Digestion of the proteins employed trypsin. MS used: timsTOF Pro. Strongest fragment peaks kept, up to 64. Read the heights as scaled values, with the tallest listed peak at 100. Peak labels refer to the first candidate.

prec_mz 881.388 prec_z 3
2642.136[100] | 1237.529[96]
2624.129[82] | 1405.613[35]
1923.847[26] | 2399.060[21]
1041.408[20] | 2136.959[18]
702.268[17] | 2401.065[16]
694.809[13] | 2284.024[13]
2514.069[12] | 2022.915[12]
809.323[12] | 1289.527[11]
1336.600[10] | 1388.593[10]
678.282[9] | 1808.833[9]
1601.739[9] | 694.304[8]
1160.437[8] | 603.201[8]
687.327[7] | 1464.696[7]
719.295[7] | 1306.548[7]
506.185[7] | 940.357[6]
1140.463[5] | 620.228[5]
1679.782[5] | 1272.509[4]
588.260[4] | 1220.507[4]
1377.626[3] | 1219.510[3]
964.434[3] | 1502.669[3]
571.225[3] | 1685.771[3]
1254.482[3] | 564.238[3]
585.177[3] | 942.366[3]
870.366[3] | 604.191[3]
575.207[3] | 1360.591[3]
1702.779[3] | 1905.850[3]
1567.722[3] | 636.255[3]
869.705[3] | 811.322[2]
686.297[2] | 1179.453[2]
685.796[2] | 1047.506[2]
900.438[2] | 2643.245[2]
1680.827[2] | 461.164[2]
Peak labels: 564.238 [y4], 678.282 [y5], 809.323 [y6], 940.357 [y7], 1041.408 [y8], 1237.529 [y10], 1336.600 [y11], 1464.696 [y12], 1679.782 [y14], 1808.833 [y15], 1923.847 [y16], 2022.915 [y17], 2136.959 [y18], 2284.024 [y19], 2399.060 [y20], 2514.069 [y21], 506.185 [b4], 620.228 [b5], 719.295 [b6], 1306.548 [b11], 1405.613 [b12], 1502.669 [b13], 1601.739 [b14], 1702.779 [b15], 1219.510 [y10-H2O], 1220.507 [y10-NH3], 1905.850 [y16-H2O], 603.201 [b5-NH3], 702.268 [b6-NH3], 1160.437 [b10-H2O], 1289.527 [b11-NH3], 1388.593 [b12-NH3], 694.304 [b12-H2O 2+], 1377.626 [a12], 2642.136 [precursor], 694.809 [b12-H2O 2+ iso1]
Sequence: QDDFNVDENTKVPVTMMNMEER, probability 0.99
PTMs: none; Formula: C108H172N30O41S3; Monoisotopic mass: 2641.1458 Da; Share of listed intensity explained: 75%; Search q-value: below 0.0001; Observed mass: 2641.142 Da